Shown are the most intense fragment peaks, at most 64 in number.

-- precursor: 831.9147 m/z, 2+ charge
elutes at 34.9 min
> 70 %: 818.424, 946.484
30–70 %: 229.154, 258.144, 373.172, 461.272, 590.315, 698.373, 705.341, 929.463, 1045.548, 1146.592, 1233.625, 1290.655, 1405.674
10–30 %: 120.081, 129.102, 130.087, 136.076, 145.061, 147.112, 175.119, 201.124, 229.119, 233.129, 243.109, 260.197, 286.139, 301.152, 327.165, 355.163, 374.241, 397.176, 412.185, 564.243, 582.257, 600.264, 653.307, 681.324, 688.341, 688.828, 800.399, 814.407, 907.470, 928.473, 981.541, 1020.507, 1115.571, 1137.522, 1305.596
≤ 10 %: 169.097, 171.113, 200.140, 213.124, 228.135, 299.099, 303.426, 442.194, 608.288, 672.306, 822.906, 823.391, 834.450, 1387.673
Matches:
- SGLDGSTVQLDESNLK (0.99)
Mods: none | Molecular formula: C68H115N19O29 | Monoisotopic mass: 1661.8108 Da | Bonds covered: 14 of 15 | Protein match: Unconventional myosin-XVIIIa (MYO18A, A0A2B4RZ65) | Position in protein: 428-443 | Taxon: Stylophora pistillata | Order taken from the database: S1-G2
Assigned peaks:
| m/z | ion |
|---|---|
| 129.102 | y1-H2O |
| 130.087 | y1-NH3 |
| 145.061 | b2 |
| 147.112 | y1 |
| 171.113 | int(GL) |
| 200.140 | int(VQ-CO) |
| 201.124 | int(TV) |
| 228.135 | int(VQ) |
| 229.119 | int(LD) |
| 258.144 | b3 |
| 260.197 | y2 |
| 286.139 | int(GLD) |
| 355.163 | b4-H2O |
| 373.172 | b4 |
| 374.241 | y3 |
| 412.185 | b5-H2O |
| 461.272 | y4 |
| 590.315 | y5 |
| 600.264 | b7-H2O |
| 705.341 | y6 |
| 818.424 | y7 |
| 822.906 | precursor-H2O^2+ |
| 823.391 | precursor-NH3^2+ |
| 928.473 | y8-H2O |
| 929.463 | y8-NH3 |
| 946.484 | y8 |
| 1045.548 | y9 |
| 1146.592 | y10 |
| 1233.625 | y11 |
| 1290.655 | y12 |
| 1387.673 | y13-H2O |
| 1405.674 | y13 |

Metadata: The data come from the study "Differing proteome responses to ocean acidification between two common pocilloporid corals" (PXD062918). The sample derives from Stylophora pistillata. The sample: material: whole body tissue; treatment: seawater pCO2 ~940 ppm; time: 62 days; medium: seawater at 28 C; method: Q Exactive HF, label-free. Enzyme used for proteolysis: trypsin. Fragmentation: HCD.